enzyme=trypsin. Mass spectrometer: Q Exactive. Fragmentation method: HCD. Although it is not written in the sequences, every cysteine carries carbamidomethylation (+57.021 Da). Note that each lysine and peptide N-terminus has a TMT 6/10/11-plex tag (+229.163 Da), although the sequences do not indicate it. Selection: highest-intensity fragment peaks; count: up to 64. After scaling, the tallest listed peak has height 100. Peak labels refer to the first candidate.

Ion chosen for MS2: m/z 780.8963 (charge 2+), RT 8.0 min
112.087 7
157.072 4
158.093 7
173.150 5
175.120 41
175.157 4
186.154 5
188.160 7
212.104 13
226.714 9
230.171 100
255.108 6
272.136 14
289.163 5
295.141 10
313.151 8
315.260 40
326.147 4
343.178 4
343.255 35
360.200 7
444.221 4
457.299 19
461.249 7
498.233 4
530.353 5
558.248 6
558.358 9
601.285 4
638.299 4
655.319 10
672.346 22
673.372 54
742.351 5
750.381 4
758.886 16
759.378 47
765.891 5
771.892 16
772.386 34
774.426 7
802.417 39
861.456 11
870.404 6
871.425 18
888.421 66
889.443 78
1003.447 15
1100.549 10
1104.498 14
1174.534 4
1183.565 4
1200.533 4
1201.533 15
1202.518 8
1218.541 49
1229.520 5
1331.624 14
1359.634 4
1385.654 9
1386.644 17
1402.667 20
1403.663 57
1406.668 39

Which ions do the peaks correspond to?
* 112.087 = immonium R-NH3
* 158.093 = y1-NH3+
* 175.120 = y1+
* 212.104 = internal PN
* 230.171 = intact tag
* 272.136 = y2-NH3+
* 289.163 = y2+
* 295.141 = internal PNT-H2O
* 313.151 = internal PNT
* 315.260 = a1+
* 343.255 = b1+
* 360.200 = y3+
* 444.221 = y4-NH3+
* 457.299 = b2+
* 461.249 = y4+
* 498.233 = internal PNTAN
* 530.353 = a3+
* 655.319 = y6-NH3+
* 672.346 = y6+
* 673.372 = b4+
* 742.351 = y7-NH3+
* 759.378 = y7+
* 771.892 = precursor-H2O++
* 772.386 = precursor-NH3++
* 774.426 = a5+
* 802.417 = b5+
* 861.456 = a6+
* 870.404 = y8-H2O+
* 888.421 = y8+
* 889.443 = b6+
* 1003.447 = y9+
* 1100.549 = b8+
* 1104.498 = y10+
* 1200.533 = y11-H2O+
* 1218.541 = y11+

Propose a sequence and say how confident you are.
INTDESPNTANR
Confidence in the match: 90%

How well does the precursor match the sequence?
Error in ppm: +2.4 (calculated m/z 780.8944).

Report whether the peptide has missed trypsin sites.
No missed cleavages.

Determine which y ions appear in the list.
y1, y2, y3, y4, y6, y7, y8, y9, y10 and y11.